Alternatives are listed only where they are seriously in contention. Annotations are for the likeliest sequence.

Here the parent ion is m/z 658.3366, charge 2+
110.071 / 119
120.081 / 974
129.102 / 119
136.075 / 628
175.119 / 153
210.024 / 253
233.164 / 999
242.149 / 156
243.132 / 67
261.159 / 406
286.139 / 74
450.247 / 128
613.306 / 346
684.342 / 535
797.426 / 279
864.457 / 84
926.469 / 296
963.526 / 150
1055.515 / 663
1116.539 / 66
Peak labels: 175.119 [y1 +R]; 450.247 [y3 +FQ]; 613.306 [y4 +Y]; 684.342 [y5 +A]; 797.426 [y6 +L]; 926.469 [y7 +E]; 1055.515 [y8 +E]; 261.159 [b2 +FL]; 233.164 [a2]; 243.132 [LE internal]; 120.081 [imm(F)]; 136.075 [imm(Y)]
Proposed peptide: FLEELAYFQR (0.99)
PTMs: none
Molecular formula: C63H90N14O17
Calculated monoisotopic mass: 1314.6608 Da
Precursor mass error: -1.7 ppm
Share of listed intensity explained: 84%
Protein: Tryptophan synthase beta chain (trpB, Q88RP6)
Protein's organism: Pseudomonas putida
Observed mass: 1314.659 Da
Residues whose order the peaks leave open: F1-L2, F8-Q9

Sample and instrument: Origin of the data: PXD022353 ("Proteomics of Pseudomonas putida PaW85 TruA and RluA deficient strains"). The biological material was derived from Pseudomonas putida KT2440. Conditions of this sample: strain: PaW85 (KT2440 isogenic); material: whole cells; genotype: truA deletion; medium: M9 glucose + casamino acids; time: mid-log phase. Protease for the digest: trypsin. Source instrument: LTQ Orbitrap XL.